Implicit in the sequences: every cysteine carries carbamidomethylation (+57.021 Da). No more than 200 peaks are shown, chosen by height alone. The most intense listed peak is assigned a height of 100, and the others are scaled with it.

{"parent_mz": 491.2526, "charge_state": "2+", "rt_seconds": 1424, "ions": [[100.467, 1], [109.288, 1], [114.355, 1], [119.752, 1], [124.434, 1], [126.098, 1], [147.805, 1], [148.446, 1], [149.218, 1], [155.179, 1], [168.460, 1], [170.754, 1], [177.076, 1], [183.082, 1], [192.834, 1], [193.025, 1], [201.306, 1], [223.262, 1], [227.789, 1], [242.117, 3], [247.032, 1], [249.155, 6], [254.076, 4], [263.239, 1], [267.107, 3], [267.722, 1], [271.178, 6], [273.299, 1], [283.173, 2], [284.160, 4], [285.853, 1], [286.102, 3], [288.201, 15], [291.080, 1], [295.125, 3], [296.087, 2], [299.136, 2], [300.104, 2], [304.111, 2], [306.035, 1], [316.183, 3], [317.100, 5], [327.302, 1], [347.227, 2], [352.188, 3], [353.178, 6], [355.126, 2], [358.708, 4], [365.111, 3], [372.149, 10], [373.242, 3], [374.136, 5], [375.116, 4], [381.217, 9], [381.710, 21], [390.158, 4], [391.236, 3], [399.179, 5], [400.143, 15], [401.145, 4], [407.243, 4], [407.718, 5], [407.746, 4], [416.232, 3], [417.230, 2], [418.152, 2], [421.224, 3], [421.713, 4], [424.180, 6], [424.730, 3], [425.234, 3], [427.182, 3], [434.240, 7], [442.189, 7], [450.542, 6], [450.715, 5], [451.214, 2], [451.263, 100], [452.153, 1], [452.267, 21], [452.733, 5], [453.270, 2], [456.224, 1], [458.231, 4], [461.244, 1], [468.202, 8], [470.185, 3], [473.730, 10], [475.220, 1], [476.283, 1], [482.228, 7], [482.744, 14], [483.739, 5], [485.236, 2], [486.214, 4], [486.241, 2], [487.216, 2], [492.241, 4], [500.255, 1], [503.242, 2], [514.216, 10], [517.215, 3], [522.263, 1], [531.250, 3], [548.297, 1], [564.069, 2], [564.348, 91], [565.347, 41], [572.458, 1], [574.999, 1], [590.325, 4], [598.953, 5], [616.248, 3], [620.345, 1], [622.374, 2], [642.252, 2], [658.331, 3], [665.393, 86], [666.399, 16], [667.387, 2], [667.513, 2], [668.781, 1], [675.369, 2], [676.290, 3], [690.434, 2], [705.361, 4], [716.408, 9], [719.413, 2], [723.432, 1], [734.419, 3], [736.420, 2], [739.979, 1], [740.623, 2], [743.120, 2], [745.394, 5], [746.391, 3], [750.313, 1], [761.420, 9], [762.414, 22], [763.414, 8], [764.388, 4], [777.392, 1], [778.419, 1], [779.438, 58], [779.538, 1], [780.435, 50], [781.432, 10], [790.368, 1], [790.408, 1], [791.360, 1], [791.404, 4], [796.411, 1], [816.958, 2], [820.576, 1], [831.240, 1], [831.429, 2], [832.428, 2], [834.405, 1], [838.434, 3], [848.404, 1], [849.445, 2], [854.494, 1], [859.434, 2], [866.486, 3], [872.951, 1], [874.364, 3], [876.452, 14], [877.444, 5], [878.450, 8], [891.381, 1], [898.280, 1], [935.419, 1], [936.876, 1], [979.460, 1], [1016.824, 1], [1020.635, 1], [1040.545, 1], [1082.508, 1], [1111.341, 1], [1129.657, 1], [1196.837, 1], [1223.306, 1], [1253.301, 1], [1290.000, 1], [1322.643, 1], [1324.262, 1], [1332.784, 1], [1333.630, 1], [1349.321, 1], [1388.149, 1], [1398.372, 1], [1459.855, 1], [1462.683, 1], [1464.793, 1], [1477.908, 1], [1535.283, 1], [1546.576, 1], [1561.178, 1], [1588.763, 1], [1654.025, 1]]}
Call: DSNTIYLR
ID confidence: confident, 99%
Modifications: none; Chemical formula: C42H68N12O15; Calculated monoisotopic mass: 980.4927 Da; Mass error: -2.1 ppm; Explained intensity: 63%; Cleavages seen: 5 of 7; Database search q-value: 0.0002; Precursor neutral mass: 980.491 Da; Order not fixed by the main ion series: D1-S2, L7-R8
Explained peaks:
y2-NH3	271.178
y2	288.201
y6-H2O²⁺	381.217
y6-NH3²⁺	381.710
a4	390.158
b4-H2O	400.143
b4-H2O 13C	401.145
b4	418.152
y7-H2O²⁺	424.730
y7-H2O²⁺ 13C	425.234
y3-NH3	434.240
y3	451.263
y3 13C	452.267
y3 13C2	453.270
p-NH3²⁺	482.744
NTIY internal	492.241
b5-NH3	514.216
y4	564.348
y4 13C	565.347
y5	665.393
y5 13C	666.399
b6-H2O	676.290
y6-H2O	761.420
y6-NH3	762.414
y6-NH3 13C	763.414
y6	779.438
y6 13C	780.435
y6 13C2	781.432
y7-NH3	849.445

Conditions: Organism: Mycobacterium phage Bxb1. Pelleted phage particles lysed in 5% SDS/TEAB, S-trap trypsin digestion, desalting; nanoElute 2 with Aurora C18 column, 60 min gradient, timsTOF Pro 2 DDA-PASEF. Experimental condition: material: purified phage particles; extract: SDS lysate, S-trap tryptic digest. Proteolysis: trypsin. The mass spectrometer was timsTOF Pro 2.